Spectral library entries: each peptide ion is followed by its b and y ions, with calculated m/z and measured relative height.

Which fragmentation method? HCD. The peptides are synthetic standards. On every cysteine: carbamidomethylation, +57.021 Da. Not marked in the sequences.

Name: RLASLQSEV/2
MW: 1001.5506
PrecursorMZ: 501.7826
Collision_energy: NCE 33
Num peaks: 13
118.086 30 y1
247.129 3 y2
270.192 2 b2
271.176 4 b5²⁺
334.161 5 y3
335.206 5 b6²⁺
341.230 9 b3
378.722 5 b7²⁺
428.262 43 b4
541.346 93 b5
669.404 100 b6
756.436 45 b7
885.479 49 b8

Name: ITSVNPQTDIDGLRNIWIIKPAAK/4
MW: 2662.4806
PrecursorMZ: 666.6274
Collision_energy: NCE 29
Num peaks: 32
147.113 4 y1
215.139 23 b2
218.150 1 y2
302.171 2 b3
386.240 18 y4
401.239 2 b4
463.795 2 y8²⁺
493.977 4 y13³⁺
514.335 6 y5
515.282 7 b5
570.014 4 y15³⁺
608.356 2 y16³⁺
627.419 9 y6
642.039 1 y17³⁺
655.409 2 y11²⁺
684.725 2 y18³⁺
717.076 100 y19³⁺
740.462 16 y13²⁺
755.090 27 y20³⁺
788.113 1 y21³⁺
797.975 11 y14²⁺
812.918 1 b15²⁺
817.124 5 y22³⁺
850.806 2 y23³⁺
854.517 7 y15²⁺
912.031 9 y16²⁺
926.582 6 y8
956.468 1 b9
962.554 27 y17²⁺
1026.584 6 y18²⁺
1075.110 32 y19²⁺
1132.131 6 y20²⁺

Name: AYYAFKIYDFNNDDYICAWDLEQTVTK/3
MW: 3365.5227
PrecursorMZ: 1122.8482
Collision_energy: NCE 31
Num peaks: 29
147.113 15 y1
235.108 47 b2
248.160 50 y2
347.229 18 y3
398.171 53 b3
448.277 46 y4
469.208 39 b4
576.335 41 y5
616.277 29 b5
675.822 7 y11²⁺
705.378 48 y6
732.364 2 y12²⁺
744.372 11 b6
818.462 50 y7
857.456 50 b7
870.881 12 b14²⁺
933.489 97 y8
952.412 3 b15²⁺
1020.519 37 b8
1119.568 92 y9
1135.546 23 b9
1190.605 60 y10
1255.544 6 y20²⁺
1282.614 15 b10
1350.636 100 y11
1396.657 8 b11
1463.720 25 y12
1626.783 6 y13
1740.754 3 b14

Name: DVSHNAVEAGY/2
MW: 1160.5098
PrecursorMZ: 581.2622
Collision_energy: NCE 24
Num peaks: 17
182.081 88 y1
215.103 3 b2
239.103 100 y2
310.140 28 y3
362.175 3 b7²⁺
426.696 16 b8²⁺
439.182 13 y4
462.215 12 b9²⁺
490.725 8 b10²⁺
538.251 1 y5
553.237 5 b5
624.274 17 b6
723.331 31 y7
852.385 41 b8
923.422 36 b9
947.422 2 y9
980.443 30 b10

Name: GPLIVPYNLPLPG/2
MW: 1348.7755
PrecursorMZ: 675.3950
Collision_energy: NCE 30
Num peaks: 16
155.081 3 b2
173.092 100 y2
268.166 9 b3
286.176 1 y3
381.250 8 b4
383.229 6 y4
480.318 9 b5
496.313 2 y5
577.371 1 b6
740.434 1 b7
854.477 6 b8
870.472 7 y8
967.561 7 b9
969.540 2 y9
1064.614 1 b10
1177.698 5 b11

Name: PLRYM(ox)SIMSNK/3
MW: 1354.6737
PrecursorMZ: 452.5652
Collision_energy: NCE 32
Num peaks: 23
131.081 14 y2²⁺
147.113 75 y1
184.126 4 b3²⁺
211.144 22 b2
261.156 42 y2
265.658 6 b4²⁺
339.176 35 b5²⁺
348.188 58 y3
367.245 24 b3
382.692 44 b6²⁺
439.234 25 b7²⁺
479.228 100 y4
530.309 10 b4
548.270 4 b9²⁺
573.276 24 y9²⁺
592.312 15 y5
629.818 92 y10²⁺
677.344 20 b5
679.344 17 y6
764.376 43 b6
877.460 30 b7
1008.501 10 b8
1095.533 4 b9

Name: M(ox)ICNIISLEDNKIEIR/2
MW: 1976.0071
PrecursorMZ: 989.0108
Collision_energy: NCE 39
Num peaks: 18
175.119 39 y1
261.127 39 b2
288.203 51 y2
417.246 15 y3
421.157 28 b3
530.330 11 y4
535.200 19 b4
648.284 15 b5
658.425 8 y5
772.468 86 y6
887.495 28 y7
1016.537 30 y8
1129.621 31 y9
1216.653 100 y10
1329.737 76 y11
1442.821 10 y12
1556.864 12 y13
1716.895 12 y14